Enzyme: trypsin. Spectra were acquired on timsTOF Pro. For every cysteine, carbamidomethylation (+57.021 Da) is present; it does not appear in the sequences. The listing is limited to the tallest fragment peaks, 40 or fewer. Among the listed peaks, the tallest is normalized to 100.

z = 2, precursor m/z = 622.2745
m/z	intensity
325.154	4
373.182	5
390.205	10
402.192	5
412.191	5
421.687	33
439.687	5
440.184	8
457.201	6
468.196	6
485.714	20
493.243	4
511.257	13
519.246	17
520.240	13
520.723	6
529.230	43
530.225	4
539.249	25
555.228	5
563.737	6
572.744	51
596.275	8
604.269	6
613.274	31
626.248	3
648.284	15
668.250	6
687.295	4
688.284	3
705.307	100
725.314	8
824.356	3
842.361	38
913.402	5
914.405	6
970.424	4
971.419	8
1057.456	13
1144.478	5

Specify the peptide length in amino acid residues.
The peptide is 13 residues long.

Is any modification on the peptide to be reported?
No reportable modification.

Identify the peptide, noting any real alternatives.
  VSSGAHGEEGSAR - good

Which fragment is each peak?
- 390.205: y4
- 519.246: y5
- 648.284: y6
- 705.307: y7
- 842.361: y8
- 421.687: y8++
- 913.402: y9
- 457.201: y9++
- 970.424: y10
- 485.714: y10++
- 1057.456: y11
- 529.230: y11++
- 1144.478: y12
- 572.744: y12++
- 402.192: b5
- 539.249: b6
- 596.275: b7
- 725.314: b8
- 373.182: y4-NH3
- 687.295: y7-H2O
- 688.284: y7-NH3
- 824.356: y8-H2O
- 520.723: y11-NH3++
- 563.737: y12-H2O++
- 511.257: a6
- 613.274: precursor-H2O++